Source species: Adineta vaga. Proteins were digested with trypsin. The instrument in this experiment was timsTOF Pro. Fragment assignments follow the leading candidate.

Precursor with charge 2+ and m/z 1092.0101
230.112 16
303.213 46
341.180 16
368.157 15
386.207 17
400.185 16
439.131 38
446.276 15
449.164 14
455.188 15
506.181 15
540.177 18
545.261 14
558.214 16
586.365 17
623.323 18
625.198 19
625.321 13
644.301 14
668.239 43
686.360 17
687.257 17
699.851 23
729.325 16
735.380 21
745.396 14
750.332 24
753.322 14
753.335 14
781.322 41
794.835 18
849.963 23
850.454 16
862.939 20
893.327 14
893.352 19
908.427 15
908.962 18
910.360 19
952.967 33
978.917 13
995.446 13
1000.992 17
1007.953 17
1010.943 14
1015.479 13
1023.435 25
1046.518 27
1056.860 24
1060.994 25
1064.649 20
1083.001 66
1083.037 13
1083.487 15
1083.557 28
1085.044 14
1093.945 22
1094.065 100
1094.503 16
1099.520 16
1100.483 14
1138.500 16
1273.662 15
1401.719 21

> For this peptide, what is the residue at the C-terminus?
Arginine (R)

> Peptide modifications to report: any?
Yes, list carbamidomethylation on C3.

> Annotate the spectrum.
y2 +KR at 303.21, y6 at 745.40, y9 +PFG at 1046.52, y11 +IN at 1273.66, y16(2+) at 952.97, b3 +YDC[Carbamidomethyl] at 439.13, b4 +T at 540.18, b5 +Q at 668.24, b6 +I at 781.32, b7 +E at 910.36, b7-17 at 893.33, a6 at 753.32, prec-18(2+) at 1083.00, prec-17(2+) at 1083.49

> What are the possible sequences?
YDC[Carbamidomethyl]TQIEINPFGETPDKR (99%)

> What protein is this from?
Succinate--CoA ligase [ADP-forming] subunit beta, mitochondrial (XAT740_LOCUS45410, A0A815ZBF2, Adineta ricciae), residues 234 to 251; number of other genes with the same peptide: 11.

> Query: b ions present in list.
b3, b4, b5, b6 and b7.